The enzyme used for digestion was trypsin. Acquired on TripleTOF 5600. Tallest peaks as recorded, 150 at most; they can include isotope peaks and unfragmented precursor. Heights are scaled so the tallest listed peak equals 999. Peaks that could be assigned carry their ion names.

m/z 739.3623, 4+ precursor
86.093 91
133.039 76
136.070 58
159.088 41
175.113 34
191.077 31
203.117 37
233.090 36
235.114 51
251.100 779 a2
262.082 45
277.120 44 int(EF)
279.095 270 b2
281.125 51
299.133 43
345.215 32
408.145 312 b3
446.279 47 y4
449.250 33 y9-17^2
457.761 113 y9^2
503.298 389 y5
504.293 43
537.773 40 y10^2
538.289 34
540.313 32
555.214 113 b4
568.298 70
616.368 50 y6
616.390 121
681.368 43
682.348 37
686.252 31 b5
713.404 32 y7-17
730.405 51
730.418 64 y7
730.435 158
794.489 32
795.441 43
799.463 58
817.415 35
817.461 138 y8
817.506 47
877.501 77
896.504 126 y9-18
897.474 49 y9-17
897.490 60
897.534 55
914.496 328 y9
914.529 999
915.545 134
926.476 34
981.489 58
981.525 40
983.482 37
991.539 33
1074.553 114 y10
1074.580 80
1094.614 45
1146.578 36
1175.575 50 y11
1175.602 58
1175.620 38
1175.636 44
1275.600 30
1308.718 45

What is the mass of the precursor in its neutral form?
The calculation (m/z − 1.00728) × 4 returns 2953.420 Da.

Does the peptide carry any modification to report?
Reportable modification: yes; carbamidomethylation on C16.

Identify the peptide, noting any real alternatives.
1) DYEFMWNPHLGYILTC(+57.02)PSNLGTGLR (prob. 0.99)